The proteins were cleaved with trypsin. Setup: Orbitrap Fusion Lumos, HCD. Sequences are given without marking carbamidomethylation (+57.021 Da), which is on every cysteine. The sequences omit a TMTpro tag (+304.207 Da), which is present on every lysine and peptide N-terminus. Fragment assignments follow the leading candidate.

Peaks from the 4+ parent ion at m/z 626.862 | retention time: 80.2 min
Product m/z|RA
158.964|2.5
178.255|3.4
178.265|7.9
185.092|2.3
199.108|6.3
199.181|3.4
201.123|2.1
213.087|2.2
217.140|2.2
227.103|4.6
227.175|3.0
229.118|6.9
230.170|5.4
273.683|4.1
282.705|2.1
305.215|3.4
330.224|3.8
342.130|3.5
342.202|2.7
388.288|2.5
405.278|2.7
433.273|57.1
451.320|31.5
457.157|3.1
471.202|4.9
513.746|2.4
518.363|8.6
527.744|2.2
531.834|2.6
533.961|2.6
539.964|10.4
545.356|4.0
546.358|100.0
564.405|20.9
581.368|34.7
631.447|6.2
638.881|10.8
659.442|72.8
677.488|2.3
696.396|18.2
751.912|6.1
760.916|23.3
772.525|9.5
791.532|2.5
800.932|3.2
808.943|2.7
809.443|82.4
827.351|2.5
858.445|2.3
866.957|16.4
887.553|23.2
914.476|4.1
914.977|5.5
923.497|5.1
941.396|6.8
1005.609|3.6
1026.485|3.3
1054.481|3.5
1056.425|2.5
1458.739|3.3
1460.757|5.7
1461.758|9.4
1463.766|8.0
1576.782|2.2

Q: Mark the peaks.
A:
451.320 → y1
564.405 → y2
282.705 → y2++
677.488 → y3
791.532 → y4
531.834 → y6++
581.368 → y7++
638.881 → y8++
696.396 → y9++
760.916 → y10++
809.443 → y11++
539.964 → y11+++
866.957 → y12++
923.497 → y13++
433.273 → b1
546.358 → b2
659.442 → b3
772.525 → b4
887.553 → b5
914.476 → b13++
751.912 → y10-H2O++
800.932 → y11-NH3++
858.445 → y12-NH3++
914.977 → y13-NH3++
405.278 → a1
518.363 → a2
631.447 → a3
185.092 → int(DP-CO)
199.108 → int(PE-CO)
199.181 → int(LL-CO)
201.123 → int(ID-CO)
213.087 → int(DP)
227.103 → int(PE)
227.175 → int(LL)
229.118 → int(ID)
342.130 → int(DPE)
342.202 → int(LID)
457.157 → int(DPED)
305.215 → cleaved tag

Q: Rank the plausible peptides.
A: QLLIDPEDDVRDNILK (99%)

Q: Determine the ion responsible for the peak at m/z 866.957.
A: The identity of the m/z 866.957 peak is y12++: the last 12 residues (DPEDDVRDNILK), charge 2+.

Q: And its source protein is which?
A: Cadherin-2 (Cdh2, P15116), residues 757 to 772 (shared; other genes: 1).

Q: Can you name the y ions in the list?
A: y1, y2, y3, y4, y6, y7, y8, y9, y10, y11, y12 and y13.